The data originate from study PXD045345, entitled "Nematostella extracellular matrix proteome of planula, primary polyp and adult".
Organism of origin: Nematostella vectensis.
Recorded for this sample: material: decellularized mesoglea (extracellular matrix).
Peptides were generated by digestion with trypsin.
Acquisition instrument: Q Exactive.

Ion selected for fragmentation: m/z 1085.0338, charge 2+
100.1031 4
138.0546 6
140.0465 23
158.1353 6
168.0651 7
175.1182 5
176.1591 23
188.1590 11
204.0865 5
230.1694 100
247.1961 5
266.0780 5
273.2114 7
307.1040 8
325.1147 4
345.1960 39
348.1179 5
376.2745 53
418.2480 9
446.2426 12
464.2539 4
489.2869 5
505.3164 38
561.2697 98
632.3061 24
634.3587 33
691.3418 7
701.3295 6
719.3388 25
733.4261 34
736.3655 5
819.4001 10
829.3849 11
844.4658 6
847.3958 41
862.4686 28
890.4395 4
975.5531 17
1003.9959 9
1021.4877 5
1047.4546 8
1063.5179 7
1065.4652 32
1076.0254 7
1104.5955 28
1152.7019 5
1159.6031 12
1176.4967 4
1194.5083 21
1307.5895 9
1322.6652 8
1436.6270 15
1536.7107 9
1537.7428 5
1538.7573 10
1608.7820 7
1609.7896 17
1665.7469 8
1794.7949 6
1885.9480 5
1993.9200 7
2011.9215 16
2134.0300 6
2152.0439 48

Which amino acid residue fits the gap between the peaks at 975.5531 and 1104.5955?
A difference of 129.0424 is observed; it matches glutamate (E), residue mass 129.0426.

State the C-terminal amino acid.
The residue is lysine (K).

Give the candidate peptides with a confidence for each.
* [+229.1629]-DTDASQW[+31.9898]EIEVEEK[+229.1629], probability 90%

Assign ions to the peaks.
{"whole tag": 230.1694, "b1": 345.1960, "internal W[+31.9898]E": 348.1179, "y1": 376.2745, "a2": 418.2480, "b2": 446.2426, "y2": 505.3164, "b3": 561.2697, "b4": 632.3061, "y3": 634.3587, "a5": 691.3418, "b5-H2O": 701.3295, "b5": 719.3388, "y4": 733.4261, "a6": 819.4001, "b6-H2O": 829.3849, "y5-H2O": 844.4658, "b6": 847.3958, "y5": 862.4686, "y6": 975.5531, "b7-H2O": 1047.4546, "b7": 1065.4652, "parent-H2O²⁺": 1076.0254, "y7": 1104.5955, "b8-H2O": 1176.4967, "b8": 1194.5083, "b9": 1307.5895, "y8": 1322.6652, "b10": 1436.6270, "y10": 1537.7428, "y11": 1608.7820}

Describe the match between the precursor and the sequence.
Computed m/z 1085.0336, giving +0.2 ppm error.

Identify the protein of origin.
Tropomyosin (NEMVEDRAFT_v1g109978, A7S9G3), residues 169 to 182.